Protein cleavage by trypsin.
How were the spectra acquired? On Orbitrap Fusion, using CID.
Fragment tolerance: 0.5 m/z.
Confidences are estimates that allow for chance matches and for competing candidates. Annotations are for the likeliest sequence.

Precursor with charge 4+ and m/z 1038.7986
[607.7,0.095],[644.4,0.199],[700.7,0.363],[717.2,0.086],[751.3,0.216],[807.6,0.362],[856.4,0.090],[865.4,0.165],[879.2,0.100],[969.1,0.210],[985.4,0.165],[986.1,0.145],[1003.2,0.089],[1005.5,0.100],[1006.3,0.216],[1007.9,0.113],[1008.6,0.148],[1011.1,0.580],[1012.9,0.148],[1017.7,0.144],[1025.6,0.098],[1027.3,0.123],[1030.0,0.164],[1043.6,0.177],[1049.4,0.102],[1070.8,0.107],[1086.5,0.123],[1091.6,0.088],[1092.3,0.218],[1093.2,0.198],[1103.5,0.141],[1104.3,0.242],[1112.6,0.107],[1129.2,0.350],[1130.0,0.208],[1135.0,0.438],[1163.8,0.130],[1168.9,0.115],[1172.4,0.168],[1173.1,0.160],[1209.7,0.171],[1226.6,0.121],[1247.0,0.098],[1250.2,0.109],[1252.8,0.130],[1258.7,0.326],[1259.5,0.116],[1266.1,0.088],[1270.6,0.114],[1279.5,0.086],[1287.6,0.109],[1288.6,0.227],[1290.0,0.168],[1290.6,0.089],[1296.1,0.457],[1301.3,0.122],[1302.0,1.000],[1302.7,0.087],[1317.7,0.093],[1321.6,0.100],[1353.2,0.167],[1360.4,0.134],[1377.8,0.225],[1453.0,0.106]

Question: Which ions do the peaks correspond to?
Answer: 644.4: y6; 700.7: y11(2+); 751.3: b6; 807.6: y13(2+); 856.4: y8; 879.2: b7; 1008.6: b8; 1092.3: b18(2+) or y27(3+); 1103.5: b9-H2O or y18(2+); 1135.0: y28(3+); 1258.7: y31(3+); 1296.1: y21(2+); 1302.7: b11-H2O

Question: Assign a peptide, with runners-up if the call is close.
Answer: LHEEEIQELQAQIQEQHVQIDVDVSK[TMT6plex]PDLTAALR
ID confidence: very high, 99%